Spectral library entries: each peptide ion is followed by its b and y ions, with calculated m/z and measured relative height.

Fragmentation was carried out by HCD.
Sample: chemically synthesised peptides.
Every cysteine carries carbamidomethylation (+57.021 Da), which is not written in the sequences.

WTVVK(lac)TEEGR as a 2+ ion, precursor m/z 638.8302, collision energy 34
175.119 [100] [y1]
232.140 [20] [y2]
288.134 [28] [b2]
361.183 [12] [y3]
445.733 [9] [y7^2+]
490.226 [8] [y4]
591.273 [42] [y5]
791.389 [58] [y6]
890.458 [61] [y7]
989.526 [63] [y8]
1090.574 [22] [y9]

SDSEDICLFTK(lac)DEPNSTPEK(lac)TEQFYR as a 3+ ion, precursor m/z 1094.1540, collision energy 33
175.119 [42] [y1]
534.168 [18] [b5]
742.352 [29] [y5]
1237.590 [81] [y19^2+]
1269.611 [100] [y9]
1668.786 [30] [y13]

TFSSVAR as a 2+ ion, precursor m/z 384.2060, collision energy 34
175.119 [49] [y1]
249.123 [29] [b2]
345.224 [100] [y3]
432.257 [1] [y4]

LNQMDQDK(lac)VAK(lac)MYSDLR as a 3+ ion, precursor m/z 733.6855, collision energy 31
175.119 [29] [y1]
228.134 [19] [b2]
288.203 [89] [y2]
327.166 [5] [y5^2+]
356.193 [23] [b3]
392.687 [4] [y6^2+]
490.262 [27] [y4]
492.745 [16] [y7^2+]
523.235 [15] [b8^2+]
528.263 [9] [y8^2+]
572.769 [1] [b9^2+]
602.260 [6] [b5]
608.287 [2] [b10^2+]
653.325 [83] [y5]
677.855 [1] [y10^2+]
708.345 [3] [b11^2+]
730.319 [9] [b6]
784.366 [100] [y6]
845.346 [17] [b7]
855.397 [1] [b13^2+]
984.482 [63] [y7]
1012.969 [1] [b16^2+]
1043.483 [1] [y16^2+]
1045.462 [23] [b8]
1055.519 [86] [y8]
1144.530 [5] [b9]
1154.587 [17] [y9]
1215.567 [13] [b10]
1354.703 [1] [y10]
1415.683 [1] [b11]
1469.730 [2] [y11]
1712.816 [1] [y13]

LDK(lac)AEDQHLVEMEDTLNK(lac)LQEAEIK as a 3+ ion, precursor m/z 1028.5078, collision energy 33
147.113 [58] [y1]
229.118 [37] [b2]
717.378 [43] [y6]
830.462 [61] [y7]
1009.458 [41] [b8]
1030.578 [53] [y8]
1144.621 [100] [y9]

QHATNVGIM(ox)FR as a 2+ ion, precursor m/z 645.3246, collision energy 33
175.119 [51] [y1]
266.125 [47] [b2]
322.187 [12] [y2]
337.162 [31] [b3]
469.223 [12] [y3]
581.295 [21] [y10^2+]
582.307 [14] [y4]
639.328 [68] [y5]
738.397 [23] [y6]
821.426 [5] [b8]
852.440 [36] [y7]
953.487 [68] [y8]
1024.524 [100] [y9]

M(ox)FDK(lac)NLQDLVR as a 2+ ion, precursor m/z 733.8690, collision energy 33
175.119 [100] [y1]
274.187 [13] [y2]
295.111 [20] [b2]
387.271 [33] [y3]
410.138 [24] [b3]
502.298 [38] [y4]
529.304 [20] [y8^2+]
610.254 [8] [b4]
630.357 [45] [y5]
743.441 [32] [y6]
857.484 [68] [y7]
1057.600 [53] [y8]
1172.627 [84] [y9]
1319.695 [18] [y10]